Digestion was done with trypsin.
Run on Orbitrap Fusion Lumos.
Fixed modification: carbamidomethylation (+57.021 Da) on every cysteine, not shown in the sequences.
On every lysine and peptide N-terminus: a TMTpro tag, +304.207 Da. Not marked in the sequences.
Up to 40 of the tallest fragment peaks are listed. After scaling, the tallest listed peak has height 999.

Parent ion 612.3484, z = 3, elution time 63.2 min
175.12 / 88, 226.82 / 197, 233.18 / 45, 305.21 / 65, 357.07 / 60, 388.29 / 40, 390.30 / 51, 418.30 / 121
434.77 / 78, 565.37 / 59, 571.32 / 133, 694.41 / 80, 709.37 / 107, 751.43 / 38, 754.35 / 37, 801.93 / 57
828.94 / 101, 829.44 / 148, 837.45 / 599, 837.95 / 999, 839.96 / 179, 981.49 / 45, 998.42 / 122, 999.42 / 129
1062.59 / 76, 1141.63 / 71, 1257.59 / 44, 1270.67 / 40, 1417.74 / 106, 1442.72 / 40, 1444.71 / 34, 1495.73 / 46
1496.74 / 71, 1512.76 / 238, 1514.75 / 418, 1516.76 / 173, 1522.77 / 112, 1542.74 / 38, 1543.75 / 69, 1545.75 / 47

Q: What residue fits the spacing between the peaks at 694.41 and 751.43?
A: For a gap of 57.02, the match is glycine (G), with residue mass 57.02.

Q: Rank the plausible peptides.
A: LFEGSENFKR - 0.99

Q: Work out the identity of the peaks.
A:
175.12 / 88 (y1), 226.82 / 197 (unknown), 233.18 / 45 (unknown), 305.21 / 65 (cleaved tag), 357.07 / 60 (unknown), 388.29 / 40 (unknown), 390.30 / 51 (a1), 418.30 / 121 (b1)
434.77 / 78 (y4++), 565.37 / 59 (b2), 571.32 / 133 (y7++), 694.41 / 80 (b3), 709.37 / 107 (y9++), 751.43 / 38 (b4), 754.35 / 37 (unknown), 801.93 / 57 (unknown)
828.94 / 101 (unknown), 829.44 / 148 (unknown), 837.45 / 599 (unknown), 837.95 / 999 (unknown), 839.96 / 179 (unknown), 981.49 / 45 (unknown), 998.42 / 122 (unknown), 999.42 / 129 (unknown)
1062.59 / 76 (unknown), 1141.63 / 71 (y7), 1257.59 / 44 (unknown), 1270.67 / 40 (y8), 1417.74 / 106 (y9), 1442.72 / 40 (unknown), 1444.71 / 34 (unknown), 1495.73 / 46 (unknown)
1496.74 / 71 (unknown), 1512.76 / 238 (unknown), 1514.75 / 418 (unknown), 1516.76 / 173 (unknown), 1522.77 / 112 (unknown), 1542.74 / 38 (unknown), 1543.75 / 69 (unknown), 1545.75 / 47 (unknown)